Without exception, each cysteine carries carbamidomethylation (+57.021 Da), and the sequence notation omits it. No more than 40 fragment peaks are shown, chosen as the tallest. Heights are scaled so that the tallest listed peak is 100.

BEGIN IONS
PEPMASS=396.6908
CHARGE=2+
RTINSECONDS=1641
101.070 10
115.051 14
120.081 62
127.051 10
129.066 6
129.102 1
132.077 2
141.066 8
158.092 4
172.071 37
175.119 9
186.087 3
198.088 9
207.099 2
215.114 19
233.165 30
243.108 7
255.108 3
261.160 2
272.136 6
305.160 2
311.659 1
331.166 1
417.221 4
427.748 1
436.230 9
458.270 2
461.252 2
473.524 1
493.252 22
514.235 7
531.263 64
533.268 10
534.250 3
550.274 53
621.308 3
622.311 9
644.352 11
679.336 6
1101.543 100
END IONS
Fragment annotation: imm. F = 120.08, y6 = 550.27, b3 = 172.07, y5 = 493.25, a4 = 215.11, b2 = 115.05, y1 = 175.12, y4 = 436.23, b4 = 243.11, y1-NH3 = 158.09, y7 = 621.31, GGA internal = 186.09, y2-NH3 = 305.16
Peptide matches:
  GGGAGGGGFR (99%)
Calculated mass: 791.3674 Da | Share of listed intensity explained: 44% | Stretches of unproven order: G7-F9

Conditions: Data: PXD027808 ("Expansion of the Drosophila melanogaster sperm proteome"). The sample analysed here came from Drosophila melanogaster. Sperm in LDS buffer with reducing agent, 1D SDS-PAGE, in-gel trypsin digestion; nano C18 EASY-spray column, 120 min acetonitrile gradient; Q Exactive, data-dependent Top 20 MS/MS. Conditions of this sample: strain: w1118; material: sperm from seminal vesicles; time: 7 days old; medium: cornmeal medium. Enzyme: trypsin. Analysis was carried out on Q Exactive.